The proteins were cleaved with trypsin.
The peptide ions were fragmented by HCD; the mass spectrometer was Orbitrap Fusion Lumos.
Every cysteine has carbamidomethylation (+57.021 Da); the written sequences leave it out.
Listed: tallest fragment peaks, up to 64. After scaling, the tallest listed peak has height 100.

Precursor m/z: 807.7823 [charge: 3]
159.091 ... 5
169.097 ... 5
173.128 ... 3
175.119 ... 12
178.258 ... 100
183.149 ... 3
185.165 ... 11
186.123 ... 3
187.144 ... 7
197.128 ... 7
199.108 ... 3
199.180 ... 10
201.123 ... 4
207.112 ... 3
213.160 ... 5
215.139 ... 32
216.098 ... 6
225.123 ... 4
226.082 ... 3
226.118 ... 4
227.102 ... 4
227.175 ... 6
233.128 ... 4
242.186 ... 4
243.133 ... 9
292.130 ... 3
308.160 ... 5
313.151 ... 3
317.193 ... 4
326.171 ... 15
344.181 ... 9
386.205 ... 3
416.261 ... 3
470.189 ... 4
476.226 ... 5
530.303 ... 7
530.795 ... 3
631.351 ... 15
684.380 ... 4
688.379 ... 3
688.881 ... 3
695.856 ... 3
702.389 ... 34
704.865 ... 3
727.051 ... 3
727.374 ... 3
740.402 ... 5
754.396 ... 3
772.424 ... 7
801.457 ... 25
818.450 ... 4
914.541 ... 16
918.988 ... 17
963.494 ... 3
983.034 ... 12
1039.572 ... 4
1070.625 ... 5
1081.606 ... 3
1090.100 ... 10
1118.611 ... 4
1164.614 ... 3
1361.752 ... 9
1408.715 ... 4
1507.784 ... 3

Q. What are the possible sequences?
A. EITLKGFRN[+0.9840]GSFGVLVATNVAAR
Posterior probability: 0.90

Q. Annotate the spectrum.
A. 175.119 = y1; 317.193 = y3; 416.261 = y4; 530.303 = y5; 631.351 = y6; 702.389 = y7; 801.457 = y8; 914.541 = y9; 1070.625 = y11; 1361.752 = y14; 918.988 = y18 2+; 983.034 = y19 2+; 1039.572 = y20 2+; 1090.100 = y21 2+; 243.133 = b2; 344.181 = b3; 530.795 = b9 2+; 1408.715 = b13; 704.865 = b13 2+; 1507.784 = b14; 754.396 = b14 2+; 684.380 = y7-H2O; 225.123 = b2-H2O; 326.171 = b3-H2O; 772.424 = b7-NH3; 695.856 = b13-H2O 2+; 215.139 = a2; 185.165 = int. VL-CO; 186.123 = int. KG; 213.160 = int. VL; 216.098 = int. TN; 242.186 = int. LK; 292.130 = int. GSF; 386.205 = int. VATN; 476.226 = int. GFRN[+0.9840]